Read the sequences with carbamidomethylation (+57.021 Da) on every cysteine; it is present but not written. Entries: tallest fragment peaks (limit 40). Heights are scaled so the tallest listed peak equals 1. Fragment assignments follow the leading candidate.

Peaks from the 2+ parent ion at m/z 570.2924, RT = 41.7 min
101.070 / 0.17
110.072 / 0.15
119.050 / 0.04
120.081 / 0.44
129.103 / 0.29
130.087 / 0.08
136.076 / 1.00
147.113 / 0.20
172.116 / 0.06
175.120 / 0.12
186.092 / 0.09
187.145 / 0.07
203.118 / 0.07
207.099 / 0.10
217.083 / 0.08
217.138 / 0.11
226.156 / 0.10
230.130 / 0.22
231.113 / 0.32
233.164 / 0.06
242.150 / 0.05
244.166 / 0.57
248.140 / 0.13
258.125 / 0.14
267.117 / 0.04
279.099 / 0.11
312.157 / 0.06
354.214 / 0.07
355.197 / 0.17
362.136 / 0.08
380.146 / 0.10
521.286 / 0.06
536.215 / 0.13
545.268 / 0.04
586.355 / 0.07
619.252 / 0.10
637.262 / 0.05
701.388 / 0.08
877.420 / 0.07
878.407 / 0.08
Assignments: y1 at 147.113 | y2 at 244.166 | y5 at 586.355 | y6 at 701.388 | y1-H2O at 129.103 | y1-NH3 at 130.087 | y2-H2O at 226.156 | y3-H2O at 354.214 | y3-NH3 at 355.197 | b2-H2O at 258.125 | b4-H2O at 536.215 | b5-H2O at 637.262 | b7-H2O at 878.407 | a1 at 101.070 | a2 at 248.140 | int. DT at 217.083 | int. LQ at 242.150 | int. YD at 279.099 | int. YDT-H2O at 362.136 | int. YDT at 380.146 | imm F at 120.081 | imm Y at 136.076
Peptide call: QFYDTLQPK
P(correct): 99%
Monoisotopic mass: 1138.5659 Da
Explained intensity: 70%
Bonds covered: 4 of 8
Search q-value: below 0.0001
Observed mass: 1138.570 Da
Stretches of unproven order: Q1-Y3, T5-Q7

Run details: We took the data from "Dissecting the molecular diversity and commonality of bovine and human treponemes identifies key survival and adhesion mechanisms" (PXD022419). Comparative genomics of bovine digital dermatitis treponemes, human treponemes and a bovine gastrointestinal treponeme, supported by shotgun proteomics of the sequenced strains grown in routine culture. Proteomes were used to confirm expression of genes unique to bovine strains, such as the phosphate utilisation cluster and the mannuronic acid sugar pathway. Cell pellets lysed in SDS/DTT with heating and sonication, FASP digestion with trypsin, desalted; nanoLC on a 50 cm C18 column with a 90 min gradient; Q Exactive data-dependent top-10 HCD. Sample details: material: cell pellet. Digestion of the proteins employed trypsin. Acquisition was done on Q Exactive.